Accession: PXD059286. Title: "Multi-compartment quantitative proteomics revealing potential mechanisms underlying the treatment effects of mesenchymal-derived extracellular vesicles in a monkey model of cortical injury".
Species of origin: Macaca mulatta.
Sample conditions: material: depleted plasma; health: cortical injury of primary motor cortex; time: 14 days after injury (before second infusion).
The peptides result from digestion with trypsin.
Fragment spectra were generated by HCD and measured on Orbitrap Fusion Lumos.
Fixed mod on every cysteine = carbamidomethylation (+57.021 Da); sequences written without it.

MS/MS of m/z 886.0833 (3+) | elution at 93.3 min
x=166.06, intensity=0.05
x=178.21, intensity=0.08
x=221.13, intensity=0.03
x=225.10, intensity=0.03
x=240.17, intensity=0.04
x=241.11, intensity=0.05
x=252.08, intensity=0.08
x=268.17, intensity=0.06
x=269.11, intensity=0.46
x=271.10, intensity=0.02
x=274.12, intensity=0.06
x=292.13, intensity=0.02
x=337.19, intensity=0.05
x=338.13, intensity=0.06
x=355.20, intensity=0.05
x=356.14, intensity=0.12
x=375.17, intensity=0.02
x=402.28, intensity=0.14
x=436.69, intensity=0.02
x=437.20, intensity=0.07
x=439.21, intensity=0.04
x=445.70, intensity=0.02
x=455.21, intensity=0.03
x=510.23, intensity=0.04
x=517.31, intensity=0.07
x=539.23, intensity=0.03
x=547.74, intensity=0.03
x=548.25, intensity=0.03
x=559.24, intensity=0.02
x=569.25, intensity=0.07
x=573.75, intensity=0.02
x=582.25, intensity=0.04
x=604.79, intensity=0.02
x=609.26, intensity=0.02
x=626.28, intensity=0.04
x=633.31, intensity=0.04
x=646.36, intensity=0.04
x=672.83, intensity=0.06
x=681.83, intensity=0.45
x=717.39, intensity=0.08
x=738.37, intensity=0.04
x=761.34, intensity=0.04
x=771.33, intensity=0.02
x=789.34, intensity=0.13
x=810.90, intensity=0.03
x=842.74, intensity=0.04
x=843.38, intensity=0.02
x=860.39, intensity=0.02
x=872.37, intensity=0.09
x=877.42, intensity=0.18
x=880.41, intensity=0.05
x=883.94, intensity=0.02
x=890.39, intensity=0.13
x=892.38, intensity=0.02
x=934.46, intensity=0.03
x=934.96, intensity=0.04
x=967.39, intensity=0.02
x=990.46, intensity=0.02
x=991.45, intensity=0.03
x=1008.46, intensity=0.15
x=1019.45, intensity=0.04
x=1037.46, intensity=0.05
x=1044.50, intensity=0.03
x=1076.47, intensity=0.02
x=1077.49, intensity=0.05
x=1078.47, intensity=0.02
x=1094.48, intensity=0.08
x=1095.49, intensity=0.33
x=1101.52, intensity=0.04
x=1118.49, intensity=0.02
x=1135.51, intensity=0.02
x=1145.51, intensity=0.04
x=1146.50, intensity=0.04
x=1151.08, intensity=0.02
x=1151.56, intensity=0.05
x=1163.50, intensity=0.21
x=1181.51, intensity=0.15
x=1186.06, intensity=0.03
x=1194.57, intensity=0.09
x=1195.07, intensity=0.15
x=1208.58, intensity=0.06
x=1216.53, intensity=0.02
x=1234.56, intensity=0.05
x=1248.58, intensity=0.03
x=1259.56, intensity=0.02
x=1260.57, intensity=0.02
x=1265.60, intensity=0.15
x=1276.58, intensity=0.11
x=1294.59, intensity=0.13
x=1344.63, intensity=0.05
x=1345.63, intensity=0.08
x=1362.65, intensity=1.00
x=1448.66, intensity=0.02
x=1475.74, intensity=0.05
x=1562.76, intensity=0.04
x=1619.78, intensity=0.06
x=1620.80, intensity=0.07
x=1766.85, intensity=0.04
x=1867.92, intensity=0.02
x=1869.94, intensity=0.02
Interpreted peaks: {"internal-HS": 225.10, "a2": 241.11, "internal-LPG": 268.17, "b2": 269.11, "internal-FGS-H2O": 274.12, "internal-FGS": 292.13, "b3-H2O": 338.13, "internal-GSLP": 355.20, "b3": 356.14, "y3": 402.28, "b8-H2O²⁺": 436.69, "b4-H2O": 437.20, "y7²⁺": 439.21, "b8²⁺": 445.70, "b4": 455.21, "b9-H2O²⁺": 510.23, "y4": 517.31, "b10-NH3²⁺": 539.23, "b10²⁺": 547.74, "y9²⁺": 548.25, "b5": 569.25, "b11-H2O²⁺": 582.25, "y10²⁺": 604.79, "b6": 626.28, "y11²⁺": 633.31, "y5": 646.36, "y12-H2O²⁺": 672.83, "y12²⁺": 681.83, "y6": 717.39, "y13²⁺": 738.37, "a7": 761.34, "b7-H2O": 771.33, "b7": 789.34, "y7-NH3": 860.39, "b8-H2O": 872.37, "y7": 877.42, "prec-NH3³⁺": 880.41, "y16²⁺": 883.94, "b8": 890.39, "y17²⁺": 934.46, "y17²⁺+i": 934.96, "y8-H2O": 990.46, "y8": 1008.46, "b9-H2O": 1019.45, "b9": 1037.46, "y19²⁺": 1044.50, "b10-H2O": 1076.47, "y9-H2O": 1077.49, "y9-NH3": 1078.47, "b10": 1094.48, "y9": 1095.49, "y20²⁺": 1101.52, "b11-H2O": 1163.50, "b11": 1181.51, "y22-NH3²⁺": 1186.06, "y22²⁺": 1194.57, "y22²⁺+i": 1195.07, "y10": 1208.58, "y11-NH3": 1248.58, "y11": 1265.60, "b12-H2O": 1276.58, "b12": 1294.59, "y12-H2O": 1344.63, "y12-NH3": 1345.63, "y12": 1362.65, "b14": 1448.66, "y13": 1475.74, "y14": 1562.76, "y15": 1619.78, "y15+i": 1620.80, "y16": 1766.85, "y17": 1867.92}
Peptide candidates:
- MHSVNGYTFGSLPGLSMCAEDRVK - almost certain, 99%
Modified residues: only the fixed ones
Theoretical neutral mass: 2655.2244 Da
Precursor mass error: +1.4 ppm
Intensity explained: 88%
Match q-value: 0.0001
Order taken from the database: M1-H2, R22-K24